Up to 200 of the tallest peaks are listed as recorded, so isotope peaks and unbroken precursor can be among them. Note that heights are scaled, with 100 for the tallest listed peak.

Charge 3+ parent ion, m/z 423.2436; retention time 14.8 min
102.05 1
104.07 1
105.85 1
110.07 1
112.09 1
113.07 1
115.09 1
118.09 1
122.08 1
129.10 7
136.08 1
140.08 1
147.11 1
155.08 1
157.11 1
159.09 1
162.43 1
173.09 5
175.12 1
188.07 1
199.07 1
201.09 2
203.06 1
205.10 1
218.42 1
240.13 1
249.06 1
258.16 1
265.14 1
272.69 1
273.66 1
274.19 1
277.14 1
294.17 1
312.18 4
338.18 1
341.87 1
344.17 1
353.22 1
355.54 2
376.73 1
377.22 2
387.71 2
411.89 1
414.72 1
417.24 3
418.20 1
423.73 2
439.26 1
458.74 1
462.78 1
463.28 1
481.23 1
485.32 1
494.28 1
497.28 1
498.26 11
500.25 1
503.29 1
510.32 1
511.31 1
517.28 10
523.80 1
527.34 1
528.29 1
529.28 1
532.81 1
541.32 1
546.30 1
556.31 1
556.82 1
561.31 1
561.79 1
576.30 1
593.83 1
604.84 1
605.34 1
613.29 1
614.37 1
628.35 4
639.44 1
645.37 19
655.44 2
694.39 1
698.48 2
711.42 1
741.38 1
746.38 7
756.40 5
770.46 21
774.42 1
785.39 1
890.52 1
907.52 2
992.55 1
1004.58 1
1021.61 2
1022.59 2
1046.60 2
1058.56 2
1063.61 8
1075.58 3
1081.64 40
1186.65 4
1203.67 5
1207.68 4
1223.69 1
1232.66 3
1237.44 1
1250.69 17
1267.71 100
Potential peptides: {"RTLRKDHRW": "confident"}
PTMs: none | Elemental formula: C55H90N22O13 | Intensity explained: 44% | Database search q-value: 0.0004 | Measured neutral mass: 1266.709 Da | Stretches of unproven order: L3-R4
Matched peaks: imm. H (110.07) | imm. R-17 (112.09) | imm. W (159.09) | y1 (205.10) | b2 (258.16) | y2-17 (344.17) | b6-18^2 (376.73) | b6-17^2 (377.22) | parent-18^3 (417.24) | y3-17 (481.23) | y3 (498.26) | b4-17 (510.32) | b8-17^2 (523.80) | b4 (527.34) | y8^2 (556.31) | y4 (613.29) | b5 (655.44) | y5 (741.38) | b6 (770.46) | b7 (907.52) | b8-17 (1046.60) | parent (1267.71)

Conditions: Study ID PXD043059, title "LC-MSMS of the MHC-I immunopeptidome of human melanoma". This one is from Homo sapiens. Recorded for this sample: extract: MHC class I immunoprecipitated peptides. The peptides went into the measurement without being digested by a protease. Acquired on orbitrap.